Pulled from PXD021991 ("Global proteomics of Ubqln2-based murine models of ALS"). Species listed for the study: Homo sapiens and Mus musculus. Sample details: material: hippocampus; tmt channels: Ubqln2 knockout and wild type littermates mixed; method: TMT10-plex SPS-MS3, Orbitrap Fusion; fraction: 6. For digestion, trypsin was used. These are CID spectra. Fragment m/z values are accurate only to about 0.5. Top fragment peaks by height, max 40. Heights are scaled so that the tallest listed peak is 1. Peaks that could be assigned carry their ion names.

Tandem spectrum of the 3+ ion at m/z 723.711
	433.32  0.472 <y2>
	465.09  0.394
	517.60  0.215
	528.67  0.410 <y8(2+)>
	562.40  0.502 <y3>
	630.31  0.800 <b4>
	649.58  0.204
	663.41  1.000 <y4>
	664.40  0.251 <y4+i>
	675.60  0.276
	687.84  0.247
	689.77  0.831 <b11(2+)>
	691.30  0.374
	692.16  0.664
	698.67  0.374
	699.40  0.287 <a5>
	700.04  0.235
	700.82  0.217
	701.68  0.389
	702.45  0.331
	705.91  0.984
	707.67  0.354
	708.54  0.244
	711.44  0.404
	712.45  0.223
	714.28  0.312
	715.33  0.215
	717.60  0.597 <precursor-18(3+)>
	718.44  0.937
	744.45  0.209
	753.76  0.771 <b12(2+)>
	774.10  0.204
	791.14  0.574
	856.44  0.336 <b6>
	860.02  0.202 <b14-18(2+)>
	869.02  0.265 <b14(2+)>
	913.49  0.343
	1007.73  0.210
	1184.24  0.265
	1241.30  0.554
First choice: [TMT6plex]-ASLEPEQEAGHQTEGK[TMT6plex] (near certain, 99%)
Modified residues: a TMT 6/10/11-plex tag on the N-terminus and a TMT 6/10/11-plex tag on K16; Theoretical neutral mass: 2168.1115 Da; Share of listed intensity explained: 40%; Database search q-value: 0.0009; Species: Mus musculus